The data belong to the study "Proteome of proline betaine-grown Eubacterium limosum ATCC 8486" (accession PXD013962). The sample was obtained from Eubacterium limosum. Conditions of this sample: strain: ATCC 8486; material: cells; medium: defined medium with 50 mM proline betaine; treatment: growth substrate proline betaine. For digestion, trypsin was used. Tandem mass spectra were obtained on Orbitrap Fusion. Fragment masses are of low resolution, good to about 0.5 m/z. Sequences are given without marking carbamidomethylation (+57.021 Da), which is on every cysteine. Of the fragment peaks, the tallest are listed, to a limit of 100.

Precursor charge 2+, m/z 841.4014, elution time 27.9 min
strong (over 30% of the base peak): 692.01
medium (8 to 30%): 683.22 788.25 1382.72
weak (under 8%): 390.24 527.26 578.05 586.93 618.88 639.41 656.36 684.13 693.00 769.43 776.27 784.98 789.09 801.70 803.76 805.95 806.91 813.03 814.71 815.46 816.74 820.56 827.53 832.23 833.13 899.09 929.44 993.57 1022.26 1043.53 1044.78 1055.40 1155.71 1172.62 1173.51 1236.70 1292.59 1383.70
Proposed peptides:
1. IWPLENCIEHGGEK, probability 0.99
Mods: only the fixed ones
Formula: C74H112N20O23S
Calculated monoisotopic mass: 1680.7930 Da
Precursor error: -2.8 ppm
Backbone bonds with an ion: 8 of 13
Measured neutral mass: 1680.788 Da
Peaks accounted for:
mz,ion
692.01,y12²⁺
1382.72,y12
683.22,y12-H2O²⁺
1383.70,y12 iso1
784.98,y13²⁺
1043.53,y9
527.26,y5
1172.62,y10
929.44,y8
390.24,y4
656.36,y6
1173.51,y10 iso1